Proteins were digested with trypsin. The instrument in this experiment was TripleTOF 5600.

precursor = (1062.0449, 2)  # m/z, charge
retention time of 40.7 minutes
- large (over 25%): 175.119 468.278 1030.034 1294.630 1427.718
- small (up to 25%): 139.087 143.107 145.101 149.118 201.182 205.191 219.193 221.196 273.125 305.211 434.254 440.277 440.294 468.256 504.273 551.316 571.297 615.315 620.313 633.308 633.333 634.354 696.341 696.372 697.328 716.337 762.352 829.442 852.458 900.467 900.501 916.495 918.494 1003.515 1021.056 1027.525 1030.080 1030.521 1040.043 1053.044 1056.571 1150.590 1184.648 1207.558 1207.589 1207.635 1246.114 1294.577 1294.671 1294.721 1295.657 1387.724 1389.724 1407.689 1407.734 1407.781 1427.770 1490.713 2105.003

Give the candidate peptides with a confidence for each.
[iTRAQ8plex]-YM[Oxidation]TISGFQIEETIDR
Probability: 0.99

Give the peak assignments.
prec-CH4SO++ (1030.034); b1+ (468.278); y1+ (175.119); y11+ (1294.630); y4+ (504.273); y10+ (1207.589); y12+ (1407.689); tag ion (305.211); b4+ (829.442); a1+ (440.277); y5+ (633.308); y9+ (1150.590); b2+ (615.315); prec-H2O++ (1053.044); y8+ (1003.515); b2-CH4SO+ (551.316); b7-CH4SO+ (1056.571); y12-H2O+ (1389.724); y6+ (762.352)